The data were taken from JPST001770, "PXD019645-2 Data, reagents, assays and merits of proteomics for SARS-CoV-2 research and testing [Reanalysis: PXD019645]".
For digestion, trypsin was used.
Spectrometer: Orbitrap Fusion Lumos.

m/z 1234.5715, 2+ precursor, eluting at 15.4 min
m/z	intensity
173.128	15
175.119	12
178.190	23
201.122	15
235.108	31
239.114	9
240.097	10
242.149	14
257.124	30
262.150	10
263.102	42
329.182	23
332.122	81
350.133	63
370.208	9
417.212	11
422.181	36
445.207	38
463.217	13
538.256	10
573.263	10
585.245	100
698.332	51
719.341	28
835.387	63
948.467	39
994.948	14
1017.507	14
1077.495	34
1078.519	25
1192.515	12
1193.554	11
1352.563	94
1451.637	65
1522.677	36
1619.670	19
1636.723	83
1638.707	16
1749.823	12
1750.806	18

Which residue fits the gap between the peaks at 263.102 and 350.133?
The step is 87.031; serine (S) has residue mass 87.032 and matches it.

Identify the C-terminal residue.
Arginine [R].

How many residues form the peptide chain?
The peptide has 20 residues.

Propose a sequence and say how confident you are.
DFSLQQINAVC(+57.02)DELHIYC(+57.02)SR
P(correct): 0.99

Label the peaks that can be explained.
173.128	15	int(SL-28)
175.119	12	y1
178.190	23	?
201.122	15	int(SL)
235.108	31	a2
239.114	9	?
240.097	10	?
242.149	14	int(LQ)
257.124	30	int(QQ)
262.150	10	y2
263.102	42	b2
329.182	23	int(SLQ)
332.122	81	b3-18
350.133	63	b3
370.208	9	int(LQQ)
417.212	11	?
422.181	36	y3
445.207	38	b4-18
463.217	13	b4
538.256	10	?
573.263	10	b5-18
585.245	100	y4
698.332	51	y5
719.341	28	b6
835.387	63	y6
948.467	39	y7
994.948	14	y16-17^2+
1017.507	14	b9
1077.495	34	?
1078.519	25	?
1192.515	12	?
1193.554	11	?
1352.563	94	y10
1451.637	65	y11
1522.677	36	y12
1619.670	19	?
1636.723	83	y13
1638.707	16	?
1749.823	12	?
1750.806	18	?

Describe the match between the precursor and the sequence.
Against the calculated m/z of 1234.5703, the error is +1.0 ppm.